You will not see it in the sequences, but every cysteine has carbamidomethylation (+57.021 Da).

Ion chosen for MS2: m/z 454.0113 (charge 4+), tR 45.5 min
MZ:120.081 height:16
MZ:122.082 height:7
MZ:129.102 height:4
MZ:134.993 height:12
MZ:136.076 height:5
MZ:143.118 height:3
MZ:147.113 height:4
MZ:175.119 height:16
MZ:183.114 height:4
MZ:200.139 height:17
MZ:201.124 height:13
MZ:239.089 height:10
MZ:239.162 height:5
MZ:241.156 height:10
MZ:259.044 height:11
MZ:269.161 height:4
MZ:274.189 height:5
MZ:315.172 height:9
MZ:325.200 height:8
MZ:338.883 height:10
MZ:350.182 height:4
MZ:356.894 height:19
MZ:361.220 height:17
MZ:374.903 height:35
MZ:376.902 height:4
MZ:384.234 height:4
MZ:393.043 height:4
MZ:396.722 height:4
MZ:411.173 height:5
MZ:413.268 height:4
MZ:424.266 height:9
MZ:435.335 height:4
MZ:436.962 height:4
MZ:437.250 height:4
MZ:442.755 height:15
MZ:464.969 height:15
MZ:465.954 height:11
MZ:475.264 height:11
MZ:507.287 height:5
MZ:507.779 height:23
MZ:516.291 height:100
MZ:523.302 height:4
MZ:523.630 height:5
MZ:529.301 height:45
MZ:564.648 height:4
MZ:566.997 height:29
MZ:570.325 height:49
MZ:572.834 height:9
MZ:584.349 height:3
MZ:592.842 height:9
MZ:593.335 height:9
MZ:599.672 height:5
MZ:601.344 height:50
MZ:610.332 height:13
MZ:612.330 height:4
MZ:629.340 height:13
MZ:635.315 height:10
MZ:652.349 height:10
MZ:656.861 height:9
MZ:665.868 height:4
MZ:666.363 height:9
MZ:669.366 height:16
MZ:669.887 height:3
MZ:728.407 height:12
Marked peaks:
y1 +R	175.12
y2 +V	274.19
y3 +S	361.22
y4 +N	475.26
y6 +PG	629.34
y6^2+	315.17
y7 +V	728.41
y8^2+ +R	442.76
y9^2+ +F	516.29
y10^2+ +L	572.83
y11^2+ +G	601.34
y12^2+ +E	665.87
y14^3+ +RV	529.30
y15^3+ +L	567.00
b3 +NLR	384.23
b6 +VEG	669.37
b10^2+	592.84
b12^2+ +PG	669.89
y9-H2O^2+	507.29
y9-NH3^2+	507.78
y12-H2O^2+	656.86
b6-NH3	652.35
a2	200.14
immonium F	120.08
Candidate sequences:
* NLRVEGLFRVPGNSVR | confident, 99%
Mods: none
Elemental formula: C79H133N27O22
Calculated monoisotopic mass: 1812.0118 Da
Error: +2.3 ppm
Intensity explained: 56%
Bond coverage: 14 of 15
Observed mass: 1812.016 Da

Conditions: The specimen is from Homo sapiens. Digested with trypsin. Which fragmentation method? HCD.